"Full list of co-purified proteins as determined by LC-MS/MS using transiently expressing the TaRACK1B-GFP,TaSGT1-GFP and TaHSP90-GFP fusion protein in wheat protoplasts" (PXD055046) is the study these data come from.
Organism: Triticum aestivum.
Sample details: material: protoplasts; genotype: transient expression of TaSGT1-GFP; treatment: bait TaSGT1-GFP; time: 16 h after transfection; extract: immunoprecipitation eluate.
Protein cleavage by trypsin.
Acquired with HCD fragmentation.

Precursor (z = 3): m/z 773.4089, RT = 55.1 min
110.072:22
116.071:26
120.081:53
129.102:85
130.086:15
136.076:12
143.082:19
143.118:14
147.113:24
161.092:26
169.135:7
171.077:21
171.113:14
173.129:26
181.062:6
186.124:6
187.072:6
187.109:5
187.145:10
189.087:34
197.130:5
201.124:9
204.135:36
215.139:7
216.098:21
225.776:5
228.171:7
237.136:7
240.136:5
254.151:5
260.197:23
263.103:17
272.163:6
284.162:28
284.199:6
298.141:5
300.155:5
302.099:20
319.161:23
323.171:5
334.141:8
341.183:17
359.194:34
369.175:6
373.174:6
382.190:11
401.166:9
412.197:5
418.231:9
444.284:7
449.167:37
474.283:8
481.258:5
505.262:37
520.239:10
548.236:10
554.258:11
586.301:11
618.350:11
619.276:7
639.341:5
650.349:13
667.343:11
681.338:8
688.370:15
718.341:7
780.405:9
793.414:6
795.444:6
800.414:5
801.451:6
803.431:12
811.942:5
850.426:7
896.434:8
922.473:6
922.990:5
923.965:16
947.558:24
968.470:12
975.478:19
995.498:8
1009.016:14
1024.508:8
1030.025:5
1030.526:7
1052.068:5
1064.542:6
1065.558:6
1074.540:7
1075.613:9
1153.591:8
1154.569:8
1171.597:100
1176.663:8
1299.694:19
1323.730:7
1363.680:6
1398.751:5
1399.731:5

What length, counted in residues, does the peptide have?
It contains 23 residues.

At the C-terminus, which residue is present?
Lysine, written K.

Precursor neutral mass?
It comes to 2317.205 Da, via (m/z − 1.00728) × 3.

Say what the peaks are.
147.113: y1, 204.135: y2, 319.161: y3, 418.231: y4, 505.262: y5, 618.350: y6, 803.431: y8, 975.478: y10, 1074.540: y11, 1171.597: y12, 586.301: y12^2, 1299.694: y13, 650.349: y13^2, 1398.751: y14, 850.426: y17^2, 923.965: y18^2, 1009.016: y20^2, 1065.558: y21^2, 189.087: b2, 359.194: b4, 129.102: y1-H2O, 130.086: y1-NH3, 186.124: y2-H2O, 187.109: y2-NH3, 1153.591: y12-H2O, 1154.569: y12-NH3, 171.077: b2-H2O, 284.162: b3-H2O, 341.183: b4-H2O, 161.092: a2, 143.118: LG-CO internal, 169.135: PV-CO internal, 171.113: LG internal, 173.129: IS-CO internal, 187.072: DA internal, 187.145: TL-CO internal, 197.130: PV internal, 201.124: IS internal, 215.139: TL internal, 228.171: VK internal, 254.151: PVG internal, 263.103: FD internal, 272.163: TLG internal, 284.199: LGI internal, 302.099: DAD internal, 334.141: FDA internal, 369.175: PVGD internal, 401.166: DADV internal, 449.167: FDAD internal, 554.258: PVGDNA internal, 120.081: Imm-F

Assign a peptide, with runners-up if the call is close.
STLGIFDADVKPVGDNAISVDGK, highly likely

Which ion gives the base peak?
The ion y12 accounts for m/z 1171.597: the last 12 residues (PVGDNAISVDGK), charge 1+.

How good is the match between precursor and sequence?
The deviation from the calculated m/z of 773.4007 is +10.7 ppm.

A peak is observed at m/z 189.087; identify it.
mz=189.087; ion=b2; description=the first 2 residues (ST), charge 1+